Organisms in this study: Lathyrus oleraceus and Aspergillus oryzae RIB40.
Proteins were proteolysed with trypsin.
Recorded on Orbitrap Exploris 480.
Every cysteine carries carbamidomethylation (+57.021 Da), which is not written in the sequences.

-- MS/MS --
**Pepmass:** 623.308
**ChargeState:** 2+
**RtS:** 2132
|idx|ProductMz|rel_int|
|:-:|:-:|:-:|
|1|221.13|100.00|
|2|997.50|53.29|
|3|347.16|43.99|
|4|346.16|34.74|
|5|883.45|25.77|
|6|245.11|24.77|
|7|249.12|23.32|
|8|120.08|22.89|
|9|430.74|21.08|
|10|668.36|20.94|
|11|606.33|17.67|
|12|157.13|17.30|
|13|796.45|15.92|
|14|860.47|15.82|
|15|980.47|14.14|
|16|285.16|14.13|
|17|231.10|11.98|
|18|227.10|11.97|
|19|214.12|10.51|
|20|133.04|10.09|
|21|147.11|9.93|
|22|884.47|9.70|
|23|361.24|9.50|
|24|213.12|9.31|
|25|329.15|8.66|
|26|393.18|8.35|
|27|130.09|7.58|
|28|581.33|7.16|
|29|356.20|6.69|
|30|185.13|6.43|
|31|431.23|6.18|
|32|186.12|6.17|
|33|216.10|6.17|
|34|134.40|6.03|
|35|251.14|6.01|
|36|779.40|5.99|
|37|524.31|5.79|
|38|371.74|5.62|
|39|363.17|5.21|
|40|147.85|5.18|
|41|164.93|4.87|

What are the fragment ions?
- imm. F, 120.08
- y1-NH3, 130.09
- y1, 147.11
- a2, 221.13
- b2, 249.12
- y3, 361.24
- b3, 363.17
- y4, 524.31
- y5, 581.33
- y6, 668.36
- y7-NH3, 779.40
- y8, 883.45
- y9-NH3, 980.47
- y9, 997.50

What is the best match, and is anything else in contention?
TFNSQSGYTLK
Estimated confidence: high, 99%